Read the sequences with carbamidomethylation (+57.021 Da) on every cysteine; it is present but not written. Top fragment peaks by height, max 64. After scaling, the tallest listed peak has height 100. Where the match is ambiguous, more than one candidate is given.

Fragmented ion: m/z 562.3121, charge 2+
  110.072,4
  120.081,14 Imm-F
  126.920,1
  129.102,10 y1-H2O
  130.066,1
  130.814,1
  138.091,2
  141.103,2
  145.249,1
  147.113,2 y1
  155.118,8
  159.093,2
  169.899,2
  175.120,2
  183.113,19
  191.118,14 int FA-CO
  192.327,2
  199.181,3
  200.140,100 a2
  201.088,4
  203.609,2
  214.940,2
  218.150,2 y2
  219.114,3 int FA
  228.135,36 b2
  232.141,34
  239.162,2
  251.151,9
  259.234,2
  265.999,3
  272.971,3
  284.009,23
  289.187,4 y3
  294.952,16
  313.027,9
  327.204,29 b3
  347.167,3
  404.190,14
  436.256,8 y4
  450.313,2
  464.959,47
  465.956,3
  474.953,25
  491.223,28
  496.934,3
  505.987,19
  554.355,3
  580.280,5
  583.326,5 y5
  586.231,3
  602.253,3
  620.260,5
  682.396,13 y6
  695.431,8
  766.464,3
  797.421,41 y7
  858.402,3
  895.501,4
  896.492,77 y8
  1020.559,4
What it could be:
* NLVDVFFAAK - secure, 99%
Modified residues: none | Calculated monoisotopic mass: 1122.6073 Da | Cleavages seen: 8 of 9 | Protein: Receptor-type tyrosine-protein phosphatase U (PTPRU, Q92729) | Protein positions: 1404-1413 | Order not shown by the fragments: N1-L2

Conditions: Sample from Homo sapiens. Fragmentation type: HCD.